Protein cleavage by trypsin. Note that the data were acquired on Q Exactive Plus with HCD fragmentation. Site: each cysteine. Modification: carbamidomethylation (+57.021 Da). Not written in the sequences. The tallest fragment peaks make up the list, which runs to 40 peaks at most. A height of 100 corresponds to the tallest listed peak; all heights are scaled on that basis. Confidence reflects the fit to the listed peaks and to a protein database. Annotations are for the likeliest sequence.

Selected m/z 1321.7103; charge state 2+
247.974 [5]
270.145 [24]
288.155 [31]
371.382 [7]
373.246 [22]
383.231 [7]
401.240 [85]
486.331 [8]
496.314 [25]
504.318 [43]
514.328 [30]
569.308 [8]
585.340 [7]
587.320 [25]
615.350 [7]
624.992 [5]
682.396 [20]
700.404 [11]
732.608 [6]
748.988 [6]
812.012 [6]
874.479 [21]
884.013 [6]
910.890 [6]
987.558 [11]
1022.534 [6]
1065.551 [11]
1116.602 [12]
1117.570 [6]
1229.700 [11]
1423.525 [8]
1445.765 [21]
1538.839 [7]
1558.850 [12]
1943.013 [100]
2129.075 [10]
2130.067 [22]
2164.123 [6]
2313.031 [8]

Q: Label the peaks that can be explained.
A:
270.145 → b3-H2O
288.155 → b3
373.246 → a4
383.231 → b4-H2O
401.240 → b4
486.331 → a5
496.314 → b5-H2O
504.318 → y4
514.328 → b5
615.350 → y5-NH3
682.396 → b6-H2O
700.404 → b6
874.479 → y7
987.558 → y8
1116.602 → y9
1229.700 → y10
1445.765 → y12
1558.850 → y13
1943.013 → y17
2129.075 → y18
2130.067 → y18 isotope

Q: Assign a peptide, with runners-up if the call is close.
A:
1. SSLIIWPESAITDLEINQQPFLK - secure

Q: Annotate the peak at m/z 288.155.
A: m/z 288.155: b3, the first 3 residues (SSL), charge 1+.

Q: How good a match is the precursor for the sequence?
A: The theoretical value, m/z 1321.7074, yields a relative error of +2.2 ppm.

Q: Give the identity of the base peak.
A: mz=1943.013; ion=y17; description=the last 17 residues (PESAITDLEINQQPFLK), charge 1+